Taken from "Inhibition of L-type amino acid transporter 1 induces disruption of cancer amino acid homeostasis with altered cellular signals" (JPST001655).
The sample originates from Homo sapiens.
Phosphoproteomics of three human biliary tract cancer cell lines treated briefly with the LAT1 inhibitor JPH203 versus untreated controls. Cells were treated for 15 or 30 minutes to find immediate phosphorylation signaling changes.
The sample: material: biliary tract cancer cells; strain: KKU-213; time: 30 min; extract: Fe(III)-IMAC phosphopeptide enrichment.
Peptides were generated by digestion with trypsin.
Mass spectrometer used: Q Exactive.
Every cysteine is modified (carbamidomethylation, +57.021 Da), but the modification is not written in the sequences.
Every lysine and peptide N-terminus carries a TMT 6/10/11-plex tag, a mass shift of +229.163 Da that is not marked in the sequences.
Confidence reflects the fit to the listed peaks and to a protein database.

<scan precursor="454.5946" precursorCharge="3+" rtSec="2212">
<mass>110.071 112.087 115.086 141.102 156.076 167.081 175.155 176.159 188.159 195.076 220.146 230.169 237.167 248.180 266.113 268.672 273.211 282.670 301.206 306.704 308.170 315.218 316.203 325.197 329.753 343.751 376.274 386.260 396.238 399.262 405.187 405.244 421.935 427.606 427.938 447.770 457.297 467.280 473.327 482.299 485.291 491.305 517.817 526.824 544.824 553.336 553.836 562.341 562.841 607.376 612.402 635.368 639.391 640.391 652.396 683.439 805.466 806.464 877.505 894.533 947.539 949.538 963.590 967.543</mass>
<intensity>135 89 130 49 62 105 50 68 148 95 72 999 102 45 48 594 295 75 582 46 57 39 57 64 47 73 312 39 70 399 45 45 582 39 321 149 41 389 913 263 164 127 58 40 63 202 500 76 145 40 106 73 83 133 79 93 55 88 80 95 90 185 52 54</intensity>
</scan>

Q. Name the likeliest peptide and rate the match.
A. APS(ph)PARPK
ID confidence: near certain, 99%

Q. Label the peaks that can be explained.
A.
  376.274 y1 +K
  473.327 y2 +P
  237.167 y2++
  315.218 y3++ +R
  399.262 y5++ +PA
  301.206 b1 +A
  612.402 y3-NH3
  306.704 y3-NH3++
  683.439 y4-NH3
  963.590 y7-H3PO4
  482.299 y7-H3PO4++
  467.280 b3-H3PO4
  635.368 b5-H3PO4
  396.238 b6-H3PO4++
  273.211 a1
  421.935 precursor-H3PO4+++
  325.197 int PAR
  112.087 immonium R-NH3
  230.169 whole tag